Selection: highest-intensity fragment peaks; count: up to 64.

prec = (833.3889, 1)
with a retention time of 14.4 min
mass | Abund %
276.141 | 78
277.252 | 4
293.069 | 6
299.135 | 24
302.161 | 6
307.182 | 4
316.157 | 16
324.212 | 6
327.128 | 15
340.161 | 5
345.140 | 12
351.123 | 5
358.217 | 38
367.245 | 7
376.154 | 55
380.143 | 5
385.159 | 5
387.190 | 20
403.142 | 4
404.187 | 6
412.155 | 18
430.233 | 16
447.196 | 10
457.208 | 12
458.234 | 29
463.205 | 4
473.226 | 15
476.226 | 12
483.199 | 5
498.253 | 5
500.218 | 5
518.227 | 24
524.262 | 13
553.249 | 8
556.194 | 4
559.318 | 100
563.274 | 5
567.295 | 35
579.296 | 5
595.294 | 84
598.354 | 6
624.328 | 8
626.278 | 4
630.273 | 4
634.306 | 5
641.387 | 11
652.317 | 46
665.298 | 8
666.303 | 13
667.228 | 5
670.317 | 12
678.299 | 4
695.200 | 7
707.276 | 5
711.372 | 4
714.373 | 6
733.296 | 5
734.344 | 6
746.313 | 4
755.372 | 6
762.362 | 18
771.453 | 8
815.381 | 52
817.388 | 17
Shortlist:
1. APFAAHGY, probability 99%
Elemental formula: C40H52N10O10; Precursor mass error: -6.2 ppm; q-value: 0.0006; Source protein: Proteasome subunit beta type-2 (PSMB2, P49721); Residues the ladder does not order: none
Annotation:
316.157	b3
376.154	y3
387.190	b4
430.233	a5
447.196	y4
458.234	b5
518.227	y5
524.262	PFAAH internal
567.295	a6
595.294	b6
634.306	b7-H2O
652.317	b7
665.298	y6
762.362	y7
815.381	p-H2O

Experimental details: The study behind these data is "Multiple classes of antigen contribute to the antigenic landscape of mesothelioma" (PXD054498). The sample was taken from Homo sapiens. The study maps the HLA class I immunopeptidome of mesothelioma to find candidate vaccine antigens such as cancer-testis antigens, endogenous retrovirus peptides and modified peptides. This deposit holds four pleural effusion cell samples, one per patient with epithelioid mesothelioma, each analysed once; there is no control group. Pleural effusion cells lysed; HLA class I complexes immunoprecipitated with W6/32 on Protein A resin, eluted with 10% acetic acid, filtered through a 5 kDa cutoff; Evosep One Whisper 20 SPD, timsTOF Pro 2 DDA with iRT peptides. Sample conditions: material: pleural effusion cells; clinical group: epithelioid malignant pleural mesothelioma; extract: HLA class I peptides (W6/32 immunoprecipitation). No protease step here; the peptides were measured undigested. The spectra were recorded on Bruker Daltonics timsTOF series.